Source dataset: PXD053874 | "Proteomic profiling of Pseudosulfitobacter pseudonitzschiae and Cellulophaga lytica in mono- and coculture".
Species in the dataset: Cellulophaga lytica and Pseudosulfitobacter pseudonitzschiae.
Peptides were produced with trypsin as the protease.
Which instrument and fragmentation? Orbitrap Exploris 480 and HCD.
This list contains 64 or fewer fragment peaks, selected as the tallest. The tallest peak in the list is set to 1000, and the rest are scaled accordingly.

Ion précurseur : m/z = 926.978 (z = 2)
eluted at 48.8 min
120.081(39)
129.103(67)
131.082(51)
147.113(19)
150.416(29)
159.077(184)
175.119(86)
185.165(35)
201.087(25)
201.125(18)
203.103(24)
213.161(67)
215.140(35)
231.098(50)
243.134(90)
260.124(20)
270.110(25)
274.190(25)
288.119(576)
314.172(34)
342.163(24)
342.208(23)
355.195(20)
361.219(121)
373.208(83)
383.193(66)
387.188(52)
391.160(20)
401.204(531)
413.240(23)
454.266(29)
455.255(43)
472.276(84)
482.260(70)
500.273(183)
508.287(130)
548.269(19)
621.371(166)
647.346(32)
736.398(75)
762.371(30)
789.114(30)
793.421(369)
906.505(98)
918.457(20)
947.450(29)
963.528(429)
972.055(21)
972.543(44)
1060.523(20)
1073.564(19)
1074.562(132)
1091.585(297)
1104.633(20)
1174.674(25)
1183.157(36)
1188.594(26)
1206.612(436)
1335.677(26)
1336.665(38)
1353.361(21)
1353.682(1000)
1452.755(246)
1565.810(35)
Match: SAELVFDQGLGDIFSVR
Certainty: 0.99
Mods: none
Formula: C83H129N21O27
Bonds covered: 15 of 16
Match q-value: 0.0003
Residues whose order the peaks leave open: S1-A2
Assignments: imm F (120.081) | a2 (131.082) | b2 (159.077) | y1 (175.119) | internal LV-28 (185.165) | internal AE (201.087) | internal LV (213.161) | internal EL-28 (215.140) | internal EL (243.134) | a3 (260.124) | b3-18 (270.110) | y2 (274.190) | b3 (288.119) | internal AEL (314.172) | y3 (361.219) | a4 (373.208) | b4-18 (383.193) | internal FDQ (391.160) | b4 (401.204) | internal AELV (413.240) | a5 (472.276) | b5 (500.273) | y4 (508.287) | y5 (621.371) | b6 (647.346) | y6 (736.398) | b7 (762.371) | y7 (793.421) | y8 (906.505) | parent-17^2 (918.457) | b9 (947.450) | y9 (963.528) | b10 (1060.523) | y10-18 (1073.564) | y10-17 (1074.562) | y10 (1091.585) | y11-18 (1188.594) | y11 (1206.612) | y12-18 (1335.677) | y12-17 (1336.665) | y12 (1353.682) | y13 (1452.755)